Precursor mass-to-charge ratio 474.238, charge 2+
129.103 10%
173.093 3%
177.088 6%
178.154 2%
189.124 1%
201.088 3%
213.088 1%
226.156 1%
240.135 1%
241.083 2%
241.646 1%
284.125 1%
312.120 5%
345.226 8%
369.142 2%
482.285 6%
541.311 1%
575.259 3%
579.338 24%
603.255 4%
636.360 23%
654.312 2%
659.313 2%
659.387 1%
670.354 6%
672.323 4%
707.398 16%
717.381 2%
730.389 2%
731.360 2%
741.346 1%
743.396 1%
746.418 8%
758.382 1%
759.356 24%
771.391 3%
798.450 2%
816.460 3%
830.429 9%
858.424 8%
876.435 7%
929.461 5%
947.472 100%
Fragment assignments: 173.09 [EA-28 internal] | 189.12 [y2] | 201.09 [EA internal] | 213.09 [a2] | 241.08 [b2] | 241.65 [y4^2+] | 284.13 [a3] | 312.12 [b3] | 345.23 [y3] | 369.14 [b4] | 482.29 [y4] | 575.26 [a6] | 579.34 [y5] | 603.26 [b6] | 636.36 [y6] | 707.40 [y7] | 731.36 [a7] | 741.35 [b7-18] | 759.36 [b7] | 830.43 [a8] | 858.42 [b8] | 947.47 [prec]
Call: [Gln->pyro-Glu]-QEAGPHRVA 0.99
Molecular formula: C40H62N14O13
Explained intensity: 78%
Cleavages seen: 7 of 8
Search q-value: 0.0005
Taxon: Homo sapiens
Residues the ladder does not order: Q1-E2

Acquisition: The sample under study is from Homo sapiens. Recorded for this sample: strain: HCT116; material: colon cancer cells. The analysis was done without digesting the sample with a protease. The spectra were recorded on Orbitrap Fusion Lumos.